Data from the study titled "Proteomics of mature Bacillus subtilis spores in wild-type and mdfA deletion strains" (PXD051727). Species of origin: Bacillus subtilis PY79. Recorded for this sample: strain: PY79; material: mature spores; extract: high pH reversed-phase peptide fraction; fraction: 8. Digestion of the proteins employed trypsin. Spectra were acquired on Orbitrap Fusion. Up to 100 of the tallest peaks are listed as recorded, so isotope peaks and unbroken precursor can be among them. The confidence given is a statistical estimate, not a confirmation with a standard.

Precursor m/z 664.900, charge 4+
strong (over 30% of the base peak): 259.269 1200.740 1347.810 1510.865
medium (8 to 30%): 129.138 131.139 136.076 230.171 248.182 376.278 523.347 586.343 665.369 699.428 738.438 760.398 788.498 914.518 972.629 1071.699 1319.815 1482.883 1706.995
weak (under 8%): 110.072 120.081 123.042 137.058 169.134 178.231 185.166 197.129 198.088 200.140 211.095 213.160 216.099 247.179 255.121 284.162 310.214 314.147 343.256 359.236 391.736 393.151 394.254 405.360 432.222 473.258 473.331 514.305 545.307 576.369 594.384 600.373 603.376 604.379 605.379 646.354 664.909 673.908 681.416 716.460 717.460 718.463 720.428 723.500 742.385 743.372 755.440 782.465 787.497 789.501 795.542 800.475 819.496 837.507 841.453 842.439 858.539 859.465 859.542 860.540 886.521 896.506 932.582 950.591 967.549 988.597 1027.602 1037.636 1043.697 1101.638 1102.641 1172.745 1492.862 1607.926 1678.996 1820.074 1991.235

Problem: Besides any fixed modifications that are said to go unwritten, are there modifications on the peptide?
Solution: Yes, it is modified: a TMT 6/10/11-plex tag on the N-terminus, a TMT 6/10/11-plex tag on K1 and a TMT 6/10/11-plex tag on K18.

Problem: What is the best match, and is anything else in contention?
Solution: (tmt)-K(tmt)GTLNVEFYPVLVGSAFK(tmt) (99%)

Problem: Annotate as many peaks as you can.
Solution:
  120.081 imm. F
  129.138 reporter
  131.139 reporter
  136.076 imm. Y
  169.134 int PV-CO
  185.166 int VL-CO
  197.129 int PV
  198.088 int GSA-H2O
  213.160 int VL
  216.099 int GSA
  230.171 tag ion
  310.214 int PVL
  376.278 y(1)+
  523.347 y(2)+
  576.369 y(3)-H2O+
  594.384 y(3)+
  681.416 y(4)+
  720.428 y(5)-H2O+
  738.438 y(5)+
  819.496 y(6)-H2O+
  837.507 y(6)+
  932.582 y(7)-H2O+
  950.591 y(7)+
  972.629 b(5)+
  988.597 b(14)++
  1043.697 a(6)+
  1071.699 b(6)+
  1172.745 a(7)+
  1200.740 b(7)+
  1319.815 a(8)+
  1347.810 b(8)+
  1482.883 a(9)+
  1492.862 b(9)-H2O+
  1510.865 b(9)+
  1607.926 b(10)+
  1678.996 a(11)+
  1706.995 b(11)+
  1820.074 b(12)+

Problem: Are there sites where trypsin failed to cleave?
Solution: 1, namely after K1.

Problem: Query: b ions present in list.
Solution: b5, b6, b7, b8, b9, b10, b11, b12 and b14.

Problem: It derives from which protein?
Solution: Elongation factor G (fusA, P80868), residues 246 to 263.

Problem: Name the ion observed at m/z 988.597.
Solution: Peak at m/z 988.597, assigned b(14)++: the first 14 residues (KGTLNVEFYPVLVG), charge 2+.